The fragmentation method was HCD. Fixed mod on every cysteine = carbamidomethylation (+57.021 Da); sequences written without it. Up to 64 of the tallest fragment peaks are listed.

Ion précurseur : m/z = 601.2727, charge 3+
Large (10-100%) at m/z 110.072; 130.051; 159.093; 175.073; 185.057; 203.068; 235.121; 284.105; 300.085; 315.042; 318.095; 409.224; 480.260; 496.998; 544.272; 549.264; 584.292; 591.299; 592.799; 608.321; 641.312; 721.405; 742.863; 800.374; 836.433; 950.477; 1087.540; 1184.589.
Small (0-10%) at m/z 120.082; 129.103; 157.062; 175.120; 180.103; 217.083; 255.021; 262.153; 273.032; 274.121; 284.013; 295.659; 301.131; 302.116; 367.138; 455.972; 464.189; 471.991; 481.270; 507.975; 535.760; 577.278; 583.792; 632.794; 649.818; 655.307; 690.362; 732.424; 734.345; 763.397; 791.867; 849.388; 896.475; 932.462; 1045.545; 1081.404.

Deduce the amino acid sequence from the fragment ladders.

A neutral mass of 1800.796 Da follows from the precursor at m/z 601.2727 with charge 3+.

y series read C-terminus first; origin at water plus a proton (19.018):
y1 175.120: +156.102 = R
y2 262.153: +87.033 = S
y3 409.224: +147.071 = F
y4 480.260: +71.036 = A
y5 608.321: +128.061 = Q
y6 721.405: +113.084 = L/I
y7 836.433: +115.028 = D
y8 950.477: +114.044 = N
y9 1087.540: +137.063 = H
y10 1184.589: +97.049 = P
End of the y ladder to MH+: 617.21 = a gap (residues unknown)

b ladder as read from the N-terminus, with a proton (1.007) as the base:
b2 203.068: +202.061 = a gap that fits A + M, or D + S (order open)
b3 318.095: +115.027 = D
b? 1081.404: +763.309 = a gap (residues unknown)

Between the cleavages of b 318.095 and y 1184.589, by the precursor mass: 300.13 = a gap that fits H + Y, or N + W (order open)

Result: (202.061 Da)D(300.13 Da)PHNDLQAFSR, incomplete where a mass is shown. L is written for L/I.

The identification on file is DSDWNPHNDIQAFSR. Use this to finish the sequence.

202.061: DS, 202.059 by calculation
300.13: WN, 300.122 by calculation
Its calculated mass is 1800.782 Da, and the precursor gives 1800.796.

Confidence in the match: firm
Identified fragments:
- imm(H), 110.072
- imm(F), 120.082
- imm(W), 159.093
- a_2, 175.073
- y_1, 175.120
- b_2-H2O, 185.057
- b_2, 203.068
- internal PH, 235.121
- y_2, 262.153
- internal DW-CO, 274.121
- y_5-H2O++, 295.659
- b_3-H2O, 300.085
- internal WN, 301.131
- internal DW, 302.116
- b_3, 318.095
- internal HND, 367.138
- y_3, 409.224
- internal PHND, 464.189
- y_4, 480.260
- y_9-NH3++, 535.760
- y_9++, 544.272
- internal PHNDI, 577.278
- y_10-H2O++, 583.792
- y_5-NH3, 591.299
- y_10++, 592.799
- y_5, 608.321
- y_11-NH3++, 641.312
- y_11++, 649.818
- y_6, 721.405
- y_12-NH3++, 734.345
- y_12++, 742.863
- y_13-NH3++, 791.867
- y_13++, 800.374
- y_7, 836.433
- y_8-H2O, 932.462
- y_8, 950.477
- b_9, 1081.404
- y_9, 1087.540
- y_10, 1184.589